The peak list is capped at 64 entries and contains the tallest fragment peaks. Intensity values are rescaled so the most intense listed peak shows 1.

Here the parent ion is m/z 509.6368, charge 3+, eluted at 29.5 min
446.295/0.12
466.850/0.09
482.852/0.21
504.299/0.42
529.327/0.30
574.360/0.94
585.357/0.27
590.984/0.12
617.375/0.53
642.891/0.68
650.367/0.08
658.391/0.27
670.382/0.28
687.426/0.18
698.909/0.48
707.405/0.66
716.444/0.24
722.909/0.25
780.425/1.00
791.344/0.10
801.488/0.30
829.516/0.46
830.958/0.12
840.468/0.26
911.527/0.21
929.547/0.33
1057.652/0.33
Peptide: IENLKQNIGALSVK
Confidence: 0.99
Runners-up: none close
Molecular formula: C67H119N19O21; Theoretical neutral mass: 1525.8828 Da; Precursor error: +3.8 ppm; Measured neutral mass: 1525.889 Da
Ion assignments: 574.360: y6, 642.891: y12(2+), 707.405: y13(2+), 698.909: y13-17(2+), 929.547: y9, 1057.652: y10, 529.327: y10(2+), 801.488: y8, 840.468: b7, 911.527: y9-18, 446.295: y4

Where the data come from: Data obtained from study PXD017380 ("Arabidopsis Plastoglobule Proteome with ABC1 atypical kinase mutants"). Species: Arabidopsis thaliana. Sample details: strain: Col-0; time: 2.5 weeks growth; medium: soil, 16 hour photoperiod. The digest was prepared with trypsin. Recorded on Q Exactive.